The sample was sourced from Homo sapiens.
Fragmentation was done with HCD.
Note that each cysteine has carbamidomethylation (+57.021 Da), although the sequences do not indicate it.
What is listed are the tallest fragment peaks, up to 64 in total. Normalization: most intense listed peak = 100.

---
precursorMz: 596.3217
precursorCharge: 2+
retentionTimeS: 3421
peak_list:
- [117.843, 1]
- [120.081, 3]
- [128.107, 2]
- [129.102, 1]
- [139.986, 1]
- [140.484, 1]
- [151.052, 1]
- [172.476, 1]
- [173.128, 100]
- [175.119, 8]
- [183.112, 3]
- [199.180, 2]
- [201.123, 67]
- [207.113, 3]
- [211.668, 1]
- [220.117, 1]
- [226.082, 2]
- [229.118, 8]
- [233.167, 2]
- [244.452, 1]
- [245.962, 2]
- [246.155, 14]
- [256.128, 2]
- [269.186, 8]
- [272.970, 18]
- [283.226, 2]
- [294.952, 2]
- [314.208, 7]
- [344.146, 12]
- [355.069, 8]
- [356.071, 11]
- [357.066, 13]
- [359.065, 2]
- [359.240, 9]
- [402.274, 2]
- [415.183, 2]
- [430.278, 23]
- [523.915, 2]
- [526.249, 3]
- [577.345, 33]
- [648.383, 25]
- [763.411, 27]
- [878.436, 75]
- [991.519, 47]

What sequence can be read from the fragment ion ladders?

The precursor sits at m/z 596.3217 with charge 2+, so the neutral mass is 1190.629 Da.

y ladder as read from the C-terminus, with water plus a proton (19.018) as the base:
y1 175.119: +156.101 = R
y2 246.155: +71.036 = A
y3 359.240: +113.085 = L/I
y4 430.278: +71.038 = A
y5 577.345: +147.067 = F
y6 648.383: +71.038 = A
y7 763.411: +115.028 = D
y8 878.436: +115.025 = D
y9 991.519: +113.083 = L/I
Going from the last y ion to the whole peptide (MH+): 200.12 = a gap that fits L/I + S, or T + V (order open)

b series from the N-terminal end, starting value H+ (1.007):
b2 201.123: +200.116 = a gap that fits L/I + S, or T + V (order open)
b3 314.208: +113.085 = L/I

Result: (200.116 Da)LDDAFALAR, incomplete where a mass is shown. Read L as L or I.

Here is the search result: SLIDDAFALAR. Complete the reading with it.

SL weighs 200.116, for the gap of 200.116.
Calculated mass 1190.630 Da; observed 1190.629 Da.

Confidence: high, 99%
Fragment ions:
- y1, 175.119
- y2, 246.155
- y3, 359.240
- y4, 430.278
- y5, 577.345
- y6, 648.383
- y7, 763.411
- y8, 878.436
- y9, 991.519
- b2, 201.123
- b3, 314.208
- b2-H2O, 183.112
- b5-H2O, 526.249
- a2, 173.128
- internal ID, 229.118
- internal IDD, 344.146
- internal IDDA, 415.183
- F immonium, 120.081